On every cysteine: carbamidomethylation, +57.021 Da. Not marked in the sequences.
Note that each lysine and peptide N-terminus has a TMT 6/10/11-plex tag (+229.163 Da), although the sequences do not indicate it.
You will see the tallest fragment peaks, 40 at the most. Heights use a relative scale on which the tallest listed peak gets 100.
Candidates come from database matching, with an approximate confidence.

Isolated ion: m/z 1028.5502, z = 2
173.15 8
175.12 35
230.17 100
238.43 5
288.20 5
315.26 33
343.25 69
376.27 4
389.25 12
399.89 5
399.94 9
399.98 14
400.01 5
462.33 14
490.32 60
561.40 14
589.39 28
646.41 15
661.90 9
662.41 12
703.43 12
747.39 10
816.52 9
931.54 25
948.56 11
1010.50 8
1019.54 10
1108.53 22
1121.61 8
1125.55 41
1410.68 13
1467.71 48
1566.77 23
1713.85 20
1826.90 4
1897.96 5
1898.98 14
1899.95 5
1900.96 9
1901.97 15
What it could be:
#1 LFVGGLDW(kyn)STTQETLR: very likely, 90%
Modifications: oxidation to kynurenine on W8
Explained intensity: 80%
Bond coverage: 11 of 15
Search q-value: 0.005
Source protein: DAZ-associated protein 1 (Dazap1, A0A8J8XF56)
Protein's organism: Rattus norvegicus
Measured neutral mass: 2055.086 Da
Residues whose order the peaks leave open: S9-E13
Annotation: y1 175.12, whole tag 230.17, y2 288.20, a1 315.26, b1 343.25, y3 389.25, a2 462.33, b2 490.32, a3 561.40, b3 589.39, b4 646.41, b5 703.43, b6 816.52, b7 931.54, p-H2O^2+ 1019.54, y9-NH3 1108.53, b8 1121.61, y9 1125.55, y12 1410.68, y13 1467.71, y14 1566.77, y15 1713.85

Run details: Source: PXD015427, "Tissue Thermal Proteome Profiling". Taxon: Rattus norvegicus. Heated tissue or blood lysates processed with modified SP3, trypsin digestion, TMT10 labelling; shotgun LC-MS/MS on Q Exactive and Orbitrap Fusion Lumos. The enzyme used for digestion was trypsin. Note that fragmentation was by HCD.